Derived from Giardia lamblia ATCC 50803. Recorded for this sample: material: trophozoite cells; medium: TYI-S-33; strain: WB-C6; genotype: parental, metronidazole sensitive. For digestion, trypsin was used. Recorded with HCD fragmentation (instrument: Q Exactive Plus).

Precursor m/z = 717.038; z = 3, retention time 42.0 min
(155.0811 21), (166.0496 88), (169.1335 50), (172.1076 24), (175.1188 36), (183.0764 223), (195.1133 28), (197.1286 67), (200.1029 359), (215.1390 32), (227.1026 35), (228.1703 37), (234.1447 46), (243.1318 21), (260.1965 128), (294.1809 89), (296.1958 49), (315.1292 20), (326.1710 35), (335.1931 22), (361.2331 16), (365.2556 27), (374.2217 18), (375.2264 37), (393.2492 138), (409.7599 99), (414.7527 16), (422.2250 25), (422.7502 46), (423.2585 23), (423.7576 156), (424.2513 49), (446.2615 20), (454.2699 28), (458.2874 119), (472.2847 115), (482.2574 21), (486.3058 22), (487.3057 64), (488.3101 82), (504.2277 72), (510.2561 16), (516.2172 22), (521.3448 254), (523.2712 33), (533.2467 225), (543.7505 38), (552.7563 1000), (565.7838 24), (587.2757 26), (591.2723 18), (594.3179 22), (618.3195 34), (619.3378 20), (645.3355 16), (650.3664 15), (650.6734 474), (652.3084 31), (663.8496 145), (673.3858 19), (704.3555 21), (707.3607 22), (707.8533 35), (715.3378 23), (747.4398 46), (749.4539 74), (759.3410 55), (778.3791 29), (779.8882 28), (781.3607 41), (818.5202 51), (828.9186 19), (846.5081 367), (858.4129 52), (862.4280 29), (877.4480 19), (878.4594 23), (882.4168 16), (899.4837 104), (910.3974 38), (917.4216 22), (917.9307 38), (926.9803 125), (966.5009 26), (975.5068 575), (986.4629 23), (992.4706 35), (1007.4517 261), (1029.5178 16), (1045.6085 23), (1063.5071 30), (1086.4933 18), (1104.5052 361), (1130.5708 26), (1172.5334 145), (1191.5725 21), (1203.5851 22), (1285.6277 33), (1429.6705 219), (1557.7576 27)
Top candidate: AQPPVVKPEVPPEEETSTSK
Conf.: secure
Modifications: none; Explained intensity: 60%; From protein: Spindle pole protein (GL50803_007031, A8BCS1); Residues: 397-416; Organism: Giardia intestinalis; Precursor neutral mass: 2148.092 Da; Order not shown by the fragments: A1-Q2, P8-V10, S19-K20
Peak identities: 169.1335 -> internal PV-CO, 172.1076 -> a2, 183.0764 -> b2-NH3, 195.1133 -> internal PP, 197.1286 -> internal PV, 200.1029 -> b2, 227.1026 -> internal PE, 228.1703 -> internal VK, 234.1447 -> y2, 294.1809 -> internal PPV, 296.1958 -> internal PVV, 326.1710 -> internal PEV, 335.1931 -> y3, 393.2492 -> internal PPVV, 422.2250 -> y4, 504.2277 -> y9++, 521.3448 -> internal PPVVK, 523.2712 -> y5, 543.7505 -> y10-H2O++, 552.7563 -> y10++, 618.3195 -> y17+++, 650.6734 -> y18+++, 652.3084 -> y6, 715.3378 -> y13++, 781.3607 -> y7, 828.9186 -> y15++, 878.4594 -> y16++, 910.3974 -> y8, 926.9803 -> y17++, 966.5009 -> y18-H2O++, 975.5068 -> y18++, 1007.4517 -> y9, 1045.6085 -> b10, 1086.4933 -> y10-H2O, 1104.5052 -> y10, 1429.6705 -> y13, 1557.7576 -> y14
Probably co-isolated: RFNDPEVQADLK (2+), giving 260.1965 -> y2, 375.2264 -> y3, 446.2615 -> y4, 533.2467 -> b4, 673.3858 -> y6, 759.3410 -> b6, 858.4129 -> b7, 899.4837 -> y8, 986.4629 -> b8, 1172.5334 -> b10